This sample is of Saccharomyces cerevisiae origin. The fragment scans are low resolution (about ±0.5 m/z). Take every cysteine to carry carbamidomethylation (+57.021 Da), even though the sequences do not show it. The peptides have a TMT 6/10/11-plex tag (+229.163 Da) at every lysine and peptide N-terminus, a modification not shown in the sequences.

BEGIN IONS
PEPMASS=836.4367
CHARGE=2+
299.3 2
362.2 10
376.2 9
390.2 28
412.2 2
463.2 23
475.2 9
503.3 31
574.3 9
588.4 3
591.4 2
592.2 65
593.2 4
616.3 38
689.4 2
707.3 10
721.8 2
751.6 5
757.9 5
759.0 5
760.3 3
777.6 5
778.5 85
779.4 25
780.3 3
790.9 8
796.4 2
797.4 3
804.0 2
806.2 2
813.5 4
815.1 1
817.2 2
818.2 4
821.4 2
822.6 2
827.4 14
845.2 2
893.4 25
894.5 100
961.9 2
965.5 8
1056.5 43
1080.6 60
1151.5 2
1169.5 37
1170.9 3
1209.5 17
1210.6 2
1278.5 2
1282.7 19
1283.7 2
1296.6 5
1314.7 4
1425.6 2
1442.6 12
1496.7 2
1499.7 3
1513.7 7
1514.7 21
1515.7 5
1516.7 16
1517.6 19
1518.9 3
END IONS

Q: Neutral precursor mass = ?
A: The neutral mass is 1670.859 Da, from (m/z − 1.00728) × 2.

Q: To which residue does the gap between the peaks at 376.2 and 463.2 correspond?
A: The separation is 87.0, consistent with serine (S) at residue mass 87.0.

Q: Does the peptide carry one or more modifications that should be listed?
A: Negative.

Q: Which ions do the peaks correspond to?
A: 376.2 y1+ +K; 463.2 y2+ +S; 592.2 y3+ +E; 707.3 y4+ +D; 778.5 y5+ +A; 893.4 y6+ +D; 1056.5 y7+ +Y; 1169.5 y8+ +L; 1282.7 y9+ +I; 390.2 b1+ +C; 503.3 b2+ +I; 616.3 b3+ +L; 779.4 b4+ +Y; 894.5 b5+ +D; 965.5 b6+ +A; 1080.6 b7+ +D; 1209.5 b8+ +E; 1296.6 b9+ +S; 574.3 y3-H2O+; 760.3 y5-H2O+; 1151.5 y8-H2O+; 362.2 a1+; 475.2 a2+; 588.4 a3+; 827.4 parent-H2O++; 593.2 y3+ M+1; 780.3 b4+ M+1; 1210.6 b8+ M+1; 1283.7 y9+ M+1

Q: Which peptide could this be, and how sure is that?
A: CILYDADESK (confidence 0.99)

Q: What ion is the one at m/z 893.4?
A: The signal at m/z 893.4 corresponds to y6+, namely the last 6 residues (DADESK), charge 1+.